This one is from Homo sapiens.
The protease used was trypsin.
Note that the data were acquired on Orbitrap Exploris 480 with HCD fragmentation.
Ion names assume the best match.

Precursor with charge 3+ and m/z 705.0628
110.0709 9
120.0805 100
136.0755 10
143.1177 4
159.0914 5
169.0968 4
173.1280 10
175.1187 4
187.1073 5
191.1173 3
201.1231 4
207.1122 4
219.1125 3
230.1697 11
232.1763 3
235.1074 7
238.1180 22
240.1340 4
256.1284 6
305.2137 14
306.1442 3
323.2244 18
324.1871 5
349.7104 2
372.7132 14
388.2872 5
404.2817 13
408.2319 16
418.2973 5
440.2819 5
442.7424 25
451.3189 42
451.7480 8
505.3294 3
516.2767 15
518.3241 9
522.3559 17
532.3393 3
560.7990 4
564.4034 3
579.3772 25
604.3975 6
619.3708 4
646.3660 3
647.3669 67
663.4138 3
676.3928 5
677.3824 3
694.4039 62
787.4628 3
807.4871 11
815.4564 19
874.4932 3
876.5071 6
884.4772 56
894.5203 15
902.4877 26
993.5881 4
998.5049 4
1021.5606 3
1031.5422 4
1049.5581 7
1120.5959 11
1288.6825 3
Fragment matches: y1 451.3189 | y2 522.3559 | y3 579.3772 | y4 694.4039 | y5 807.4871 | y6 894.5203 | y7 993.5881 | b1 404.2817 | b2 518.3241 | b3 647.3669 | b5 815.4564 | b6 902.4877 | b7 1049.5581 | b8 1120.5959 | y2-17 505.3294 | y4-18 676.3928 | y4-17 677.3824 | y6-18 876.5071 | b6-18 884.4772 | b7-18 1031.5422 | b10-18 1288.6825 | a3 619.3708 | a5 787.4628 | a6 874.4932 | a7 1021.5606 | int PA 169.0968 | int SL-28 173.1280 | int VS 187.1073 | int FA-28 191.1173 | int SL 201.1231 | int SF-28 207.1122 | int FA 219.1125 | int SF 235.1074 | int PAS-18 238.1180 | int PAS 256.1284 | int ASF 306.1442 | imm(F) 120.0805 | cleaved tag 305.2137
Sequence: (tmtpro)-VNQ(deam)PASFAVSLN(deam)GAK(tmtpro) (strong); or (tmtpro)-VN(deam)QPASFAVSLN(deam)GAK(tmtpro) (very weak)
Mods: a TMTpro tag on the N-terminus, deamidation on Q3, deamidation on N12 and a TMTpro tag on K15
Share of listed intensity explained: 76%
Bonds covered: 13 of 14
Organism: Homo sapiens
Observed mass: 2112.167 Da
Order not fixed by the main ion series: P4-A5